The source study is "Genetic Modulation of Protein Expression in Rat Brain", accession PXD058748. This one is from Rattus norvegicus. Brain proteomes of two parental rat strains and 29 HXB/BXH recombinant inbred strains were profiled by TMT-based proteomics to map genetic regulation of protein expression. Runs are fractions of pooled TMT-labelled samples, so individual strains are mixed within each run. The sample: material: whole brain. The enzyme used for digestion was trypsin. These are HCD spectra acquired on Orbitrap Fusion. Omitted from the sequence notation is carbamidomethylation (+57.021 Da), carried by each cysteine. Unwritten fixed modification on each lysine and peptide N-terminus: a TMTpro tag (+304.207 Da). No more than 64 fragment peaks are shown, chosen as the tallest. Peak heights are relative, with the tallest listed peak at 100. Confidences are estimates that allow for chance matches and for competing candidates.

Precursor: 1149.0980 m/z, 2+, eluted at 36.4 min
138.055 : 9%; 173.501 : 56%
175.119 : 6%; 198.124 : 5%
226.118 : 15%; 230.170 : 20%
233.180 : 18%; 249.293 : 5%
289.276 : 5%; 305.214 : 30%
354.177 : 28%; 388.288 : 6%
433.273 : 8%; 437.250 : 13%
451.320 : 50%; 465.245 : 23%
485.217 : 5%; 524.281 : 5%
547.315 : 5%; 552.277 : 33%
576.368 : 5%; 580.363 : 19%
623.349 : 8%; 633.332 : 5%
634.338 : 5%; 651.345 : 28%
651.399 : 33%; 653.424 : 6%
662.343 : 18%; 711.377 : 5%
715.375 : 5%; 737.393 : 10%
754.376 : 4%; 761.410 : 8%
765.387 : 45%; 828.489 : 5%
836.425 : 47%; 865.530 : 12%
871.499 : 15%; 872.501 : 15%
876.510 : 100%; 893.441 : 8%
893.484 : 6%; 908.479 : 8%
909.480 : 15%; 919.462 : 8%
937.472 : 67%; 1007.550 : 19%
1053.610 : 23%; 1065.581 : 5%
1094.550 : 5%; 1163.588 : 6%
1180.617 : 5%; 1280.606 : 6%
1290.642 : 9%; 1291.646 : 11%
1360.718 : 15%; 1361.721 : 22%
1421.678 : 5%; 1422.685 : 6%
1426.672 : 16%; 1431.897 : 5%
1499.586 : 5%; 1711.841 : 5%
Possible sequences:
1. CSVNATPQQMPQAEK, confident, 99%
Formula: C84[13C]14H163N23[15N]4O31S2; Error: +0.6 ppm; Bonds covered: 11 of 14; From protein: Presequence protease, mitochondrial (Pitrm1, A0A0G2K6D5); Residues: 779-793; Taxon: Rattus norvegicus
Matched peaks: [(451.320, "y1+"), (580.363, "y2+"), (651.399, "y3+"), (876.510, "y5+"), (1007.550, "y6+"), (1360.718, "y9+"), (465.245, "b1+"), (552.277, "b2+"), (651.345, "b3+"), (765.387, "b4+"), (836.425, "b5+"), (937.472, "b6+"), (1290.642, "b9+"), (1421.678, "b10+"), (633.332, "b3-H2O+"), (919.462, "b6-H2O+"), (437.250, "a1+"), (524.281, "a2+"), (623.349, "a3+"), (737.393, "a4+"), (909.480, "a6+"), (198.124, "int PQ-CO"), (226.118, "int PQ"), (354.177, "int PQQ"), (485.217, "int PQQM"), (305.214, "cleaved tag"), (1291.646, "b9+ isotope"), (1361.721, "y9+ isotope"), (1422.685, "b10+ isotope")]